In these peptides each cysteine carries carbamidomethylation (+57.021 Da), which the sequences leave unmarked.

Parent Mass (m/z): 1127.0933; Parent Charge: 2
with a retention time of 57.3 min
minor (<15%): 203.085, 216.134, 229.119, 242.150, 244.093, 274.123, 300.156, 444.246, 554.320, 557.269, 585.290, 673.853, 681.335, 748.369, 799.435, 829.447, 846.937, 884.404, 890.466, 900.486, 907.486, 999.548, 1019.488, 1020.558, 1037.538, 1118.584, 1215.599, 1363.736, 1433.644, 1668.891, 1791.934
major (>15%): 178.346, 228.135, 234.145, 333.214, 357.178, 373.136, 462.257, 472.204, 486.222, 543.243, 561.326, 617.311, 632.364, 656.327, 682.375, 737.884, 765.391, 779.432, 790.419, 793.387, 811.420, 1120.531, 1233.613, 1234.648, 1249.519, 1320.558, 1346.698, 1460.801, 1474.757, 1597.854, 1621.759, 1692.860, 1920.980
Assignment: INEEVAHPETLLQFAVEVSK
Estimated confidence: firm
Neutral mass: 2252.172 Da
Peak labels: y2-18 = 216.134, b2 = 228.135, int. EV = 229.119, y2 = 234.145, int. LQ = 242.150, int. NE = 244.093, int. EVA = 300.156, y3 = 333.214, b3 = 357.178, int. NEE = 373.136, y4-18 = 444.246, y4 = 462.257, int. NEEV = 472.204, b4 = 486.222, int. PETLL = 554.320, y5 = 561.326, b5 = 585.290, b11^2+ = 617.311, y6 = 632.364, b6 = 656.327, b12^2+ = 673.853, y12^2+ = 682.375, b13^2+ = 737.884, a7 = 765.391, y7 = 779.432, b7 = 793.387, y14^2+ = 799.435, b14^2+ = 811.420, b15^2+ = 846.937, y8-17 = 890.466, y8 = 907.486, b9 = 1019.488, p-17^2+ = 1118.584, b10 = 1120.531, b11-18 = 1215.599, b11 = 1233.613, b12 = 1346.698, y12 = 1363.736, y13 = 1460.801, b13 = 1474.757, y14 = 1597.854, y15 = 1668.891, b15 = 1692.860, b16 = 1791.934, b17 = 1920.980

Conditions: The biological source of the sample is Arabidopsis thaliana. Label-free proteomics of Arabidopsis seedlings overexpressing AtYchF1 or AtRPS7 in their respective knockdown mutant backgrounds. Lines expressing interaction-deficient mutant forms are included to assess the functional significance of the YchF1–RPS7 interaction, with Columbia wild type as a control. Protease: trypsin. Fragmentation was carried out by HCD, with Orbitrap Fusion Lumos as the instrument.